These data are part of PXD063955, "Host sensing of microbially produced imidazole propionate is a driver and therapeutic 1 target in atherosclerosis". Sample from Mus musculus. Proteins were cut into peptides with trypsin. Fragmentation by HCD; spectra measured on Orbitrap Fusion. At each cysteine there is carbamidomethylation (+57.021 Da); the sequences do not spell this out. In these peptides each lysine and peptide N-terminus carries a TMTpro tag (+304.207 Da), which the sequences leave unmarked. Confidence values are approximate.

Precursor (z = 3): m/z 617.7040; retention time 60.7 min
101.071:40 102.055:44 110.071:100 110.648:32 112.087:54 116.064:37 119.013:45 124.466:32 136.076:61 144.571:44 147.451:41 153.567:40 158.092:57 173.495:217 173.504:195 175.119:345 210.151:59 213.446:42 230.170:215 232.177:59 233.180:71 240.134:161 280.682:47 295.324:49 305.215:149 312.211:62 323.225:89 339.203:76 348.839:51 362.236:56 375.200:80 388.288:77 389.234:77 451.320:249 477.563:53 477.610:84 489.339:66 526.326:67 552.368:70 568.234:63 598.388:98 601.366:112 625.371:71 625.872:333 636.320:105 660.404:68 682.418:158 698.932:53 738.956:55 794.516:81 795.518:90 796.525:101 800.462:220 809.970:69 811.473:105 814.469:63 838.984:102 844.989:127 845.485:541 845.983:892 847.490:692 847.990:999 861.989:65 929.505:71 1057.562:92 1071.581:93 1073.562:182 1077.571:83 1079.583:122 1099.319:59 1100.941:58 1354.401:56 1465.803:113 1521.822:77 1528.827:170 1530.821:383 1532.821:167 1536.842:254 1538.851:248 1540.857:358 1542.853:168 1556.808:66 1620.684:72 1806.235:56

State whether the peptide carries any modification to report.
Nope.

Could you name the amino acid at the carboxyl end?
Residue: arginine (R).

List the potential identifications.
GKQEAQLLAER, 99%

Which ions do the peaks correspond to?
[(175.12, "y1"), (625.87, "b6 2+"), (800.46, "y7"), (682.42, "b7 2+"), (305.22, "intact tag"), (601.37, "y5"), (1057.56, "y9"), (375.20, "y3"), (929.51, "y8"), (526.33, "b4 2+"), (158.09, "y1-NH3"), (362.24, "b1"), (738.96, "b8 2+"), (112.09, "immonium R-NH3"), (102.06, "immonium E"), (101.07, "immonium Q")]

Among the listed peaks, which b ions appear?
b1, b4, b6, b7 and b8.

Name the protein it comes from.
Nuclear mitotic apparatus protein 1 (Numa1, E9Q7G0), residues 442 to 452.

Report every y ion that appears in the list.
y1, y3, y5, y7, y8 and y9.